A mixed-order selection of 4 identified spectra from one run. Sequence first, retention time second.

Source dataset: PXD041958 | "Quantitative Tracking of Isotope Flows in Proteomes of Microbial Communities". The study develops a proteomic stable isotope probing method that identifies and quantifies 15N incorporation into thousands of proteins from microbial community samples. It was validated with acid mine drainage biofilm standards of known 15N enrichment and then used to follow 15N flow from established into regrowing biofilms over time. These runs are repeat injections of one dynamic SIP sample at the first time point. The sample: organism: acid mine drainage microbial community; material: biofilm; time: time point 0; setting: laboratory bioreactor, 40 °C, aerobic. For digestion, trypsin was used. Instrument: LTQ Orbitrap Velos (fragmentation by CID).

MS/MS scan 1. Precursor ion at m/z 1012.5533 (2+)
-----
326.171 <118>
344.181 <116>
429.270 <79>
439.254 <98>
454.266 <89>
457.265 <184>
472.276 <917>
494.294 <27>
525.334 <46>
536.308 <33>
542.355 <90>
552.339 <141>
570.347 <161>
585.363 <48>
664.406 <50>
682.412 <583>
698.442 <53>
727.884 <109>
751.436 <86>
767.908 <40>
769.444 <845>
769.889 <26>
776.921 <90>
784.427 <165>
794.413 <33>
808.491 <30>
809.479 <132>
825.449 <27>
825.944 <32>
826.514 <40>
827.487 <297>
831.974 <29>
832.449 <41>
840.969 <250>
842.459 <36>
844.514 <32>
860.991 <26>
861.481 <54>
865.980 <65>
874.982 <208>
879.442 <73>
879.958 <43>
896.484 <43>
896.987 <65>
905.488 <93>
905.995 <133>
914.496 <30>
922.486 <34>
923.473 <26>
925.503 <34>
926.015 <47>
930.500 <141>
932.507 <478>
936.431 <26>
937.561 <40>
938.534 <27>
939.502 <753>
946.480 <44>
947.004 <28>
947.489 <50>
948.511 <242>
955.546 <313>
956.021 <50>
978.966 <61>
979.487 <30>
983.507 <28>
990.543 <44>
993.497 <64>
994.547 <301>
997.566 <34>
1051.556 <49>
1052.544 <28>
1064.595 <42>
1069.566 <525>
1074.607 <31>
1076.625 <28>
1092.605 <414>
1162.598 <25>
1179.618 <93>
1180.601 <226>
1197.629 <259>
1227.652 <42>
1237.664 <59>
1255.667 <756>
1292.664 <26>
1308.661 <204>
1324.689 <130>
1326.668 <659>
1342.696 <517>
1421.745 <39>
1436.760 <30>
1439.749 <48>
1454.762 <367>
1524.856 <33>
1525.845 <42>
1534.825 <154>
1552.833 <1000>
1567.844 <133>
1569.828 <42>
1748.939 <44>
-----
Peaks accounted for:
* 472.276 = y4
* 585.363 = y5 +L
* 682.412 = y6 +P
* 769.444 = y7 +S
* 932.507 = y8 +Y
* 1069.566 = y9 +H
* 1197.629 = y10 +Q
* 1326.668 = y11 +Q(+0.98)
* 1454.762 = y12 +K
* 727.884 = y12^2
* 1567.844 = y13 +L
* 784.427 = y13^2
* 840.969 = y14^2 +I
* 905.488 = y15^2 +E
* 956.021 = y16^2 +T
* 344.181 = b3 +LTE
* 457.265 = b4 +I
* 570.347 = b5 +L
* 698.442 = b6 +K
* 827.487 = b7 +Q(+0.98)
* 955.546 = b8 +Q
* 1092.605 = b9 +H
* 1255.667 = b10 +Y
* 1342.696 = b11 +S
* 1439.749 = b12 +P
* 1552.833 = b13 +L
* 776.921 = b13^2
* 825.449 = b14^2 +P
* 874.982 = b15^2 +V
* 939.502 = b16^2 +E
* 454.266 = y4-H2O
* 664.406 = y6-H2O
* 751.436 = y7-H2O
* 914.496 = y8-H2O
* 1051.556 = y9-H2O
* 1052.544 = y9-NH3
* 1179.618 = y10-H2O
* 1180.601 = y10-NH3
* 1308.661 = y11-H2O
* 1436.760 = y12-H2O
* 832.449 = y14-NH3^2
* 896.484 = y15-H2O^2
* 947.004 = y16-H2O^2
* 326.171 = b3-H2O
* 439.254 = b4-H2O
* 552.339 = b5-H2O
* 809.479 = b7-H2O
* 1237.664 = b10-H2O
* 1324.689 = b11-H2O
* 1421.745 = b12-H2O
* 1534.825 = b13-H2O
* 865.980 = b15-H2O^2
* 930.500 = b16-H2O^2
* 429.270 = a4
* 542.355 = a5
* 536.308 = PLPVE internal
* 825.944 = b14^2 iso1
* 896.987 = y15-H2O^2 iso1
* 905.995 = y15^2 iso1
ID: LTEILKQ(+0.98)QHYSPLPVEK
ID confidence: confident
Also possible: nothing close
Retention time: 64.2 min

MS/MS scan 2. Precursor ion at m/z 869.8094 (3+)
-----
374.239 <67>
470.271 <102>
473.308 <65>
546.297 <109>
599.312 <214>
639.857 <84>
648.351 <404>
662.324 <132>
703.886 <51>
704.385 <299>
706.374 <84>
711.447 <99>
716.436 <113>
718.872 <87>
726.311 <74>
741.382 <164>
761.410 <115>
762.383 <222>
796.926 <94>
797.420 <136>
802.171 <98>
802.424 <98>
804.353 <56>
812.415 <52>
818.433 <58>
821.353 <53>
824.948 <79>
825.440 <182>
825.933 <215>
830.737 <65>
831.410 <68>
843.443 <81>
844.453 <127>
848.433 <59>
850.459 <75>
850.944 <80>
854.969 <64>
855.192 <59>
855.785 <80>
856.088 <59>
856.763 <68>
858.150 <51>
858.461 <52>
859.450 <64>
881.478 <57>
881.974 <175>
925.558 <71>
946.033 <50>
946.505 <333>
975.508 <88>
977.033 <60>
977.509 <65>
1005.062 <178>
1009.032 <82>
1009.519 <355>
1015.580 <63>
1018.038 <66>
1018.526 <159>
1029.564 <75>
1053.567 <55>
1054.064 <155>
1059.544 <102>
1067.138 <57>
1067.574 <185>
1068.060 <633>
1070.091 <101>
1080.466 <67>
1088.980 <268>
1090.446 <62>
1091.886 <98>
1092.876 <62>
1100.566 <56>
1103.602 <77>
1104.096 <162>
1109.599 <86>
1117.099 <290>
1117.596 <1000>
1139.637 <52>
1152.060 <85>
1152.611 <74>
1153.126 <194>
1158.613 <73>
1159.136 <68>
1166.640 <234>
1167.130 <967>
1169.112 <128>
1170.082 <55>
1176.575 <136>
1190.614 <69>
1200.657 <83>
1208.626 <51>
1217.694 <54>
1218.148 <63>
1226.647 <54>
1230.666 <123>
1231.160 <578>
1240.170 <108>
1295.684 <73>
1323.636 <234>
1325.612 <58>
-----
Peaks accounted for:
* 374.239 = y3 +VQK
* 473.308 = y4 +V
* 716.436 = y7 +GSV
* 1015.580 = y10 +GLE
* 1200.657 = y12 +NA
* 1005.062 = y19^2
* 470.271 = b4
* 599.312 = b5 +E
* 639.857 = b11^2
* 704.385 = b12^2 +Q(+0.98)
* 761.410 = b13^2 +N
* 796.926 = b14^2 +A
* 825.440 = b15^2 +G
* 881.974 = b16^2 +L
* 946.505 = b17^2 +E
* 1018.526 = b19^2 +GS
* 1068.060 = b20^2 +V
* 1117.596 = b21^2 +V
* 1167.130 = b22^2 +V
* 1231.160 = b23^2 +Q
* 1009.519 = b19-H2O^2
* 1059.544 = b20-NH3^2
* 1158.613 = b22-NH3^2
ID: RALEEPLRQ(+0.98)IAQ(+0.98)NAGLEGSVVVQK
ID confidence: probable
Also possible: nothing close
Retention time: 82.0 min

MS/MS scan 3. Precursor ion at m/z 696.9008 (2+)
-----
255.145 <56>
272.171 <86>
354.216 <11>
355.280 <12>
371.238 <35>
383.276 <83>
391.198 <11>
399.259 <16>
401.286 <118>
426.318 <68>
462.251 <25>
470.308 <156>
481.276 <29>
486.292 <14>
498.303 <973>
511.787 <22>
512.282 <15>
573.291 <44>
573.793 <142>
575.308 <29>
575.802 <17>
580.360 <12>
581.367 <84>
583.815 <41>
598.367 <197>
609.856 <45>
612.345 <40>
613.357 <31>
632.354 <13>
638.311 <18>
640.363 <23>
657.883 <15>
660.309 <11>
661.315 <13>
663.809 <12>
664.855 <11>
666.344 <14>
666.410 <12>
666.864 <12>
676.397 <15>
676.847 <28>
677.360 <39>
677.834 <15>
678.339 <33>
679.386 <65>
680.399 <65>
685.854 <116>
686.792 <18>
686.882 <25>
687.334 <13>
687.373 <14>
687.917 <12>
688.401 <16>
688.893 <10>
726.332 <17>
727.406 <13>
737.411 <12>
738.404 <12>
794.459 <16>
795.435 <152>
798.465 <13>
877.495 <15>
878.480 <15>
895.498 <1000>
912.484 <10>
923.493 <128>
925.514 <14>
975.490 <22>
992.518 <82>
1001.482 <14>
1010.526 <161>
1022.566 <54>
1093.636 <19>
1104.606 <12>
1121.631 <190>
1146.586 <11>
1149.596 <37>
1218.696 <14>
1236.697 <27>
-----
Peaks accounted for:
* 272.171 = y2 +PR
* 371.238 = y3 +V
* 470.308 = y4 +V
* 598.367 = y5 +Q
* 727.406 = y6 +Q(+0.98)
* 895.498 = y8 +PA
* 1010.526 = y9 +D
* 583.815 = y10^2 +R
* 640.363 = y11^2 +I
* 383.276 = b3 +IIR
* 498.303 = b4 +D
* 795.435 = b7 +PAQ(+0.98)
* 923.493 = b8 +Q
* 462.251 = b8^2
* 1022.566 = b9 +V
* 511.787 = b9^2
* 1121.631 = b10 +V
* 255.145 = y2-NH3
* 354.216 = y3-NH3
* 878.480 = y8-NH3
* 992.518 = y9-H2O
* 1149.596 = y10-NH3
* 575.308 = y10-NH3^2
* 481.276 = b4-NH3
* 1104.606 = b10-NH3
* 355.280 = a3
* 1093.636 = a10
ID: IIRDPAQ(+0.98)QVVPR
ID confidence: confident
Also possible: nothing close
Retention time: 51.9 min

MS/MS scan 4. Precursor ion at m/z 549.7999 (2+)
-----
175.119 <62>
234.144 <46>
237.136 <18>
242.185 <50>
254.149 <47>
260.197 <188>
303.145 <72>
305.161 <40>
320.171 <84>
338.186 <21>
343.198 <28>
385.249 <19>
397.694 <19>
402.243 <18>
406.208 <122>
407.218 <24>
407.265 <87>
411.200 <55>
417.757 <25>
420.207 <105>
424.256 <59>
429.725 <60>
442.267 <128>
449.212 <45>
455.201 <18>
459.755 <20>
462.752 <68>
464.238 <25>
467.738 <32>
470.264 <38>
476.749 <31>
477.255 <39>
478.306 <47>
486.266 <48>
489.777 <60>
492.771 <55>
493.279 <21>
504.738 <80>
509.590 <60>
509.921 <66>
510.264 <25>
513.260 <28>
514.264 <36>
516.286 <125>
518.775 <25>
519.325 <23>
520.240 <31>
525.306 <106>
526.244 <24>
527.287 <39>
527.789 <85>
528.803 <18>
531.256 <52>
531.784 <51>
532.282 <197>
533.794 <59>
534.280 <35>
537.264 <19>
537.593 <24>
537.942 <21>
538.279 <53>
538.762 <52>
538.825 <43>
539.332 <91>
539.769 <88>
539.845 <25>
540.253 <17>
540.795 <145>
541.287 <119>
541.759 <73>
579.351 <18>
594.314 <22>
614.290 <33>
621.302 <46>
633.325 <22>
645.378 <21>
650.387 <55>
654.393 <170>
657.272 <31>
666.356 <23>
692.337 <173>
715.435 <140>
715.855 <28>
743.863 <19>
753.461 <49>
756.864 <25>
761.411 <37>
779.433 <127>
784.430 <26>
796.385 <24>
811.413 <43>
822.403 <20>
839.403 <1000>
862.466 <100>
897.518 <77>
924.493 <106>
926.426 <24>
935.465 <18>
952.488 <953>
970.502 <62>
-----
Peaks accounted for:
* 260.197 = y2 +IK
* 407.265 = y3 +F
* 478.306 = y4 +A
* 579.351 = y5 +T
* 650.387 = y6 +A
* 779.433 = y7 +Q(+0.98)
* 320.171 = b2 +YR
* 449.212 = b3 +Q(+0.98)
* 621.302 = b5 +AT
* 692.337 = b6 +A
* 839.403 = b7 +F
* 420.207 = b7^2
* 952.488 = b8 +I
* 476.749 = b8^2
* 242.185 = y2-H2O
* 761.411 = y7-H2O
* 459.755 = y8-NH3^2
* 303.145 = b2-NH3
* 411.200 = b7-H2O^2
* 935.465 = b8-NH3
* 467.738 = b8-H2O^2
* 811.413 = a7
* 924.493 = a8
* 540.795 = parent-H2O^2
* 541.287 = parent-NH3^2
ID: YRQ(+0.98)ATAFIK
ID confidence: confident
Also possible: nothing close
Retention time: 49.2 min